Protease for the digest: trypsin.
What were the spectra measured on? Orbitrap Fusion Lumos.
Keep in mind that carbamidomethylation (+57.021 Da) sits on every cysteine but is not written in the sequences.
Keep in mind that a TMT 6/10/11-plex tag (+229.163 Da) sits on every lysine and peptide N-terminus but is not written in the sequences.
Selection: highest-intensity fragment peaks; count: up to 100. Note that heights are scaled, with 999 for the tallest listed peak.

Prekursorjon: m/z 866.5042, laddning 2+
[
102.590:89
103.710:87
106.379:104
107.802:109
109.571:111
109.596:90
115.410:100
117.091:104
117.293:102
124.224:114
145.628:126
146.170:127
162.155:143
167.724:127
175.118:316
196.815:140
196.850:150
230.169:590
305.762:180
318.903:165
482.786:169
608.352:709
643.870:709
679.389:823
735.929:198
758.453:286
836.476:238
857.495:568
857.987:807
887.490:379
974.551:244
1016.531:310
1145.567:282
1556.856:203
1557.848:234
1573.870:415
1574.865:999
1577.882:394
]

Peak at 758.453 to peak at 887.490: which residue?
Observed 129.037, residue mass 129.043, matched to glutamate (E).

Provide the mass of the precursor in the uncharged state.
Computed: 1730.994 Da. Method: (m/z − 1.00728) × 2.

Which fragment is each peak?
175.12 -> y1, 758.45 -> y7, 887.49 -> y8, 1016.53 -> y9, 1145.57 -> y10, 974.55 -> b4, 608.35 -> b6++, 643.87 -> b7++, 679.39 -> b8++, 735.93 -> b9++, 857.50 -> precursor-H2O++, 857.99 -> precursor-NH3++, 230.17 -> intact tag

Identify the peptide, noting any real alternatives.
KEEELQAALSR
Confidence: confident

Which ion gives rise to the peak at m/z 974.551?
The identity of the m/z 974.551 peak is b4: the first 4 residues (KEEE), charge 1+.

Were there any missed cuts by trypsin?
1, on the C-terminal side of K1.